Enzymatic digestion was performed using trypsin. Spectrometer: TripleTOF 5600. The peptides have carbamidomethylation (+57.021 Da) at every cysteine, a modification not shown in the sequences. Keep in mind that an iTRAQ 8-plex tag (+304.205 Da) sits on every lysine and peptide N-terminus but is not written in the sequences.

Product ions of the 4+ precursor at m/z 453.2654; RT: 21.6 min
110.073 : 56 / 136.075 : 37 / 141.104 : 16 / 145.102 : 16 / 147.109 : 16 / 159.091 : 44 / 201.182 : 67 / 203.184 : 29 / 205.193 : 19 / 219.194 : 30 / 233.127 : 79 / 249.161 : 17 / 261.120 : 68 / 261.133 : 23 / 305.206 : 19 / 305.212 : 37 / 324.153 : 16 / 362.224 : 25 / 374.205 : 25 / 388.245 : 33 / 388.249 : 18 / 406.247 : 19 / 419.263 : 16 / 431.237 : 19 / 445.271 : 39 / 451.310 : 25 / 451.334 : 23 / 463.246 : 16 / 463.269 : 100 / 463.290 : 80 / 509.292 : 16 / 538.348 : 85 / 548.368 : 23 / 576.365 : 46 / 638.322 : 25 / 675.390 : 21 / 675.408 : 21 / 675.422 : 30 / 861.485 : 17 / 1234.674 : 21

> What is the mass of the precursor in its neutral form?
A neutral mass of 1809.032 Da follows from (m/z − 1.00728) × 4.

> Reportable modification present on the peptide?
Nope.

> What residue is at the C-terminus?
Lysine, K.

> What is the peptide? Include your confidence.
1. TGLPYIWHSK, confident

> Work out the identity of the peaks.
ion	m/z
immonium H	110.073
immonium Y	136.075
immonium W	159.091
whole tag	305.212
internal-LPY	374.205
b(1)+	406.247
y(4)++	431.237
b(2)-H2O+	445.271
y(1)+	451.310
b(2)+	463.290
y(2)+	538.348
a(3)+	548.368
b(3)+	576.365
y(3)+	675.408
y(4)+	861.485
y(7)+	1234.674

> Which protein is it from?
UDP-arabinopyranose mutase (Ahy_A05g024137, A0A445D5H5), residues 264 to 273.

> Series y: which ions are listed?
y1, y2, y3, y4 and y7.

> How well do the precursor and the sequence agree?
Expected m/z 453.2672; deviation -4.1 ppm.

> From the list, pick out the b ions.
b1, b2 and b3.